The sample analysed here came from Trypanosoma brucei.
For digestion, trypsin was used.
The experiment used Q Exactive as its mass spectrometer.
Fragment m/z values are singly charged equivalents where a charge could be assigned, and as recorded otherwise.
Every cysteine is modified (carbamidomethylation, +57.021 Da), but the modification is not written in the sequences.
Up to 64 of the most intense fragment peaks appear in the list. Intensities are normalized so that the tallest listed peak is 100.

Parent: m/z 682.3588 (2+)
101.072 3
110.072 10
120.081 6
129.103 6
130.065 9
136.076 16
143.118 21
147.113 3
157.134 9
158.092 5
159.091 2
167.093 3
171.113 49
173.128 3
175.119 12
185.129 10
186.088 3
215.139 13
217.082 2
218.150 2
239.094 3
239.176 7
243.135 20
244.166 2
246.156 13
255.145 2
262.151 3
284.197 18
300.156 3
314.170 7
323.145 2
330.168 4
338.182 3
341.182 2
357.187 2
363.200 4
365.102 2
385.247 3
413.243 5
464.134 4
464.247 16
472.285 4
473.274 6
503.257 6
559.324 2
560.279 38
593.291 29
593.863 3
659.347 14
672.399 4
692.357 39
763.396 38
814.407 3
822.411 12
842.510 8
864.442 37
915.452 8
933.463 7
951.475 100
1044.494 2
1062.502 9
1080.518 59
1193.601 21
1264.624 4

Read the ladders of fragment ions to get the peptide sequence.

Converting the precursor at m/z 682.3588 (2+) to neutral mass gives 1362.703 Da.

y series, reading in from the C-terminus, initial value water plus a proton (19.018):
y1 175.119: +156.101 = R
y2 262.151: +87.032 = S
y3 363.200: +101.049 = T
y4 464.247: +101.047 = T
y5 593.291: +129.044 = E
y6 692.357: +99.066 = V
y7 763.396: +71.039 = A
y8 864.442: +101.046 = T
y9 951.475: +87.033 = S
y10 1080.518: +129.043 = E
y11 1193.601: +113.083 = L/I
Gap from the last y ion to MH+: 170.11 = tentatively A + V, or G + L/I, order unknown

Take a proton (1.007) as the start and read the b series from the N-terminus:
b2 171.113: +170.106 = tentatively A + V, or G + L/I, order unknown
b3 284.197: +113.084 = L/I
b4 413.243: +129.046 = E

Partial sequence: [170.106 Da]LESTAVETTSR. Any L could be I.

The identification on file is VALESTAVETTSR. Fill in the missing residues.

170.106: VA, 170.106 by calculation
Total: 1362.699 Da calculated, 1362.703 Da from the precursor.

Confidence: near certain
Peak labels:
y1	175.119
y2	262.151
y3	363.200
y4	464.247
y5	593.291
y6	692.357
y7	763.396
y8	864.442
y9	951.475
y10	1080.518
y11	1193.601
b2	171.113
b3	284.197
b4	413.243
y1-NH3	158.092
y9-H2O	933.463
y10-H2O	1062.502
a2	143.118
a4	385.247
internal-AL-CO	157.134
internal-AL	185.129
internal-LE-CO	215.139
internal-ES	217.082
internal-LE	243.135
internal-AVE	300.156
internal-ALE	314.170
internal-LES	330.168